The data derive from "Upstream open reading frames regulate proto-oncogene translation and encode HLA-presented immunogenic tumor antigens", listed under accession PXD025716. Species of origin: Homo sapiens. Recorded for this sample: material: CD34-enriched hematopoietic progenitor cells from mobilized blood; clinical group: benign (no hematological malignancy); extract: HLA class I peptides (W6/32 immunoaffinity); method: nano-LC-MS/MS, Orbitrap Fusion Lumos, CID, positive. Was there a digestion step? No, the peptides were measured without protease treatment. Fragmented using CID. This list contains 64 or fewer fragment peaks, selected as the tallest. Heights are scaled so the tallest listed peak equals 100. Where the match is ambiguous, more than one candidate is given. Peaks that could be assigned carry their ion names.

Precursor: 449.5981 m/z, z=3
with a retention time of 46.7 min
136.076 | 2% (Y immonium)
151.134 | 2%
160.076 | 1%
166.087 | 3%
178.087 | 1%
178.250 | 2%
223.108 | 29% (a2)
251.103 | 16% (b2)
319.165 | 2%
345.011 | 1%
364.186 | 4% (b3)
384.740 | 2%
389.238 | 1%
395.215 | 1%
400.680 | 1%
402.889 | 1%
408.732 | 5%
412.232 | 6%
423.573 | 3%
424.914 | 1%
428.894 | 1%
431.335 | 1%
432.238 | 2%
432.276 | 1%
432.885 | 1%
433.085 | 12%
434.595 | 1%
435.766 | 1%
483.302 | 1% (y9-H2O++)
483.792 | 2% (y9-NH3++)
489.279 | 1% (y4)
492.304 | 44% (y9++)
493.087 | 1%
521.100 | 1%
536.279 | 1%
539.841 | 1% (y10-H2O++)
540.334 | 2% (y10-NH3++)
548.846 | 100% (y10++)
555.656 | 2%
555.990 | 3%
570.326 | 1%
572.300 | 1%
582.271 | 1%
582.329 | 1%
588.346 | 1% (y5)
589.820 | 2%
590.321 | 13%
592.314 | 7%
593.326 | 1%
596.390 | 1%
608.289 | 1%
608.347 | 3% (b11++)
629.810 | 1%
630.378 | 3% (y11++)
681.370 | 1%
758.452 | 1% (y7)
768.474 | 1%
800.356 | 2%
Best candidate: SYIPKGLVRNSI - high
Modified residues: none
Chemical formula: C61H103N17O17
Calculated monoisotopic mass: 1345.7718 Da
Mass error: +0.5 ppm
Bond coverage: 7 of 11
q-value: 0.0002
Protein's organism: Homo sapiens
Stretches of unproven order: P4-K5, G6-L7, R9-S11